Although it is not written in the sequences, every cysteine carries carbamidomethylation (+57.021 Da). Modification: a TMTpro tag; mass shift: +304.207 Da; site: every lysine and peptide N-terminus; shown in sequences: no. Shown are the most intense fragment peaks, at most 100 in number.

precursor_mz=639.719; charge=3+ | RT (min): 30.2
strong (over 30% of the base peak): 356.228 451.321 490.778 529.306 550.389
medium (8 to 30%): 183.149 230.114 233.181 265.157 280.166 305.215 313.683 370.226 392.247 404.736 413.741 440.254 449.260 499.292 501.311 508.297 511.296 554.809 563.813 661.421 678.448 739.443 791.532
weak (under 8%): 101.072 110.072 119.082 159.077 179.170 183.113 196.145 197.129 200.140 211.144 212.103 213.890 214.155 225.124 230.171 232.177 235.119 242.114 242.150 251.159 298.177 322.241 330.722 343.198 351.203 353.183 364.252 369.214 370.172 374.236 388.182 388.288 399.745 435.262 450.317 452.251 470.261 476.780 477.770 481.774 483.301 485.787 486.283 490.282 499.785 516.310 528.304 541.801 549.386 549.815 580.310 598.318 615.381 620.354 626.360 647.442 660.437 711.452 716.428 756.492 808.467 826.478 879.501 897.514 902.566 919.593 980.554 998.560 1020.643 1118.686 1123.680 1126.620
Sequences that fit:
1) SHPLSATQIQVK (prob. 99%)
Molecular formula: C73[13C]14H147N19[15N]4O24
Theoretical neutral mass: 1916.1340 Da
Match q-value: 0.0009
Protein match: Spectrin alpha chain, non-erythrocytic 1 (SPTAN1, Q13813)
Organism: Homo sapiens
Neutral mass: 1916.135 Da
Order not shown by the fragments: none
Interpreted peaks: 101.072: imm Q, 110.072: imm H, 159.077: int(SA), 183.149: int(PL-CO), 211.144: int(PL), 212.103: int(TQ-H2O), 214.155: int(QI-CO), 230.114: int(TQ), 235.119: int(HP), 242.150: int(QI), 265.157: b2 2+, 280.166: int(PLS-H2O), 298.177: int(PLS), 305.215: cleaved tag, 313.683: b3 2+, 343.198: int(TQI), 364.252: a1, 369.214: int(PLSA), 370.226: b4 2+, 388.182: int(SATQ), 392.247: b1, 404.736: b5-H2O 2+, 413.741: b5 2+, 440.254: b6-H2O 2+, 449.260: b6 2+, 451.321: y1, 470.261: int(PLSAT), 490.778: b7-H2O 2+, 499.785: b7 2+, 501.311: a2, 511.296: b2-H2O, 529.306: b2, 550.389: y2, 554.809: b8-H2O 2+, 563.813: b8 2+, 598.318: int(PLSATQ), 620.354: b9 2+, 626.360: b3, 660.437: y3-H2O, 661.421: y3-NH3, 678.448: y3, 711.452: a4, 739.443: b4, 791.532: y4, 808.467: b5-H2O, 826.478: b5, 879.501: b6-H2O, 897.514: b6, 902.566: y5-NH3, 919.593: y5, 980.554: b7-H2O, 998.560: b7, 1020.643: y6, 1126.620: b8

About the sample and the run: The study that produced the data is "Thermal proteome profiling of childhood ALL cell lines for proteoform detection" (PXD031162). Sample from Homo sapiens. The sample: material: cells; health: childhood B cell precursor acute lymphoblastic leukemia; extract: soluble protein after heat treatment; fraction: 57. Protease: trypsin. Instrument used: Q Exactive HF. Fragmentation used: HCD.